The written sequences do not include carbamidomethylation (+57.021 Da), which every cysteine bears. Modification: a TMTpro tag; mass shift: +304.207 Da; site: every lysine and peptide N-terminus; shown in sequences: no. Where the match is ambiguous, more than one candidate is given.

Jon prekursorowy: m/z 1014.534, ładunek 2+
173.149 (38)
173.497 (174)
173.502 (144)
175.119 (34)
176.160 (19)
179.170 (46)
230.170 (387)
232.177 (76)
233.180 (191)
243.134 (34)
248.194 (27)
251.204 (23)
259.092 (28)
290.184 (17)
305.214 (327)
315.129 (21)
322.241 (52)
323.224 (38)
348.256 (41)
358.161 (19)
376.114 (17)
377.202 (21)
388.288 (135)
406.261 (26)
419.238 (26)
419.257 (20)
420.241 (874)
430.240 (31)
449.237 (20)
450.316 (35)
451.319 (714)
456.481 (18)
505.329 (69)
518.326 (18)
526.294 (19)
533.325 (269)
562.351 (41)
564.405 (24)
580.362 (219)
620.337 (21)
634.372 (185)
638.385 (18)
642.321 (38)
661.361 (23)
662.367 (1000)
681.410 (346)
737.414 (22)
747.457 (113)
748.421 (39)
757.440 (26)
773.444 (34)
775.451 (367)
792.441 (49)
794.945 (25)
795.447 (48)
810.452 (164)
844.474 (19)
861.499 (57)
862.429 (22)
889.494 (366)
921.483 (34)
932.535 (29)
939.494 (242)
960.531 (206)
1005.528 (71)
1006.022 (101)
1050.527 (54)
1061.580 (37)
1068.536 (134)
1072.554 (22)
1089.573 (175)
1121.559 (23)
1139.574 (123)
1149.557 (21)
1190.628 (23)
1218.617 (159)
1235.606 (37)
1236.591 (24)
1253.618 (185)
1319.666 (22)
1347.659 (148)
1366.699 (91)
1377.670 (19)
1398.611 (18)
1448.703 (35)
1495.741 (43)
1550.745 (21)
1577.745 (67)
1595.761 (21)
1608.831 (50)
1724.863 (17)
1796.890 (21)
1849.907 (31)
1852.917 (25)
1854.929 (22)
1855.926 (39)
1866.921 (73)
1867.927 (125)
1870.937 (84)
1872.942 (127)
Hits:
1. DLEINAEEETEK (99%)
Monoisotopic mass: 2027.0556 Da
Bond coverage: 11 of 11
From protein: Ankyrin-3 (Ank3, O70511)
Residues: 13-24
Species: Rattus norvegicus
Precursor neutral mass: 2027.053 Da
Annotated peaks:
y1	451.319
y2	580.362
y3	681.410
y4	810.452
y5	939.494
y6	1068.536
y7	1139.574
y8	1253.618
y9	1366.699
y10	1495.741
y11	1608.831
b1	420.241
b2	533.325
b3	662.367
b4	775.451
b5	889.494
b6	960.531
b7	1089.573
b8	1218.617
b9	1347.659
b10	1448.703
b11	1577.745
y2-H2O	562.351
y4-H2O	792.441
y5-H2O	921.483
y6-H2O	1050.527
y7-H2O	1121.559
y8-H2O	1235.606
y8-NH3	1236.591
b4-H2O	757.440
b7-NH3	1072.554
a2	505.329
a3	634.372
a4	747.457
a5	861.499
a6	932.535
a7	1061.580
a8	1190.628
a9	1319.666
precursor-H2O^2	1005.528
precursor-NH3^2	1006.022
int. LE	243.134
int. EE	259.092
int. NAE	315.129
intact tag	305.214

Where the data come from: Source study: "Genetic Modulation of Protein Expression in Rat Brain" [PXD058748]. Source organism: Rattus norvegicus. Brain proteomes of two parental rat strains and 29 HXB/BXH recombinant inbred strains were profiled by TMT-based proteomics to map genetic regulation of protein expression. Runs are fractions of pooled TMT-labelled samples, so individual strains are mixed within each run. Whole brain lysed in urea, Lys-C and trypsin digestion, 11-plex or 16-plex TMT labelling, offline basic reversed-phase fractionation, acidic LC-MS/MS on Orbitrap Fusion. Recorded for this sample: material: whole brain. Protease for the digest: trypsin. Mass spectrometer: Orbitrap Fusion. Fragmentation method: HCD.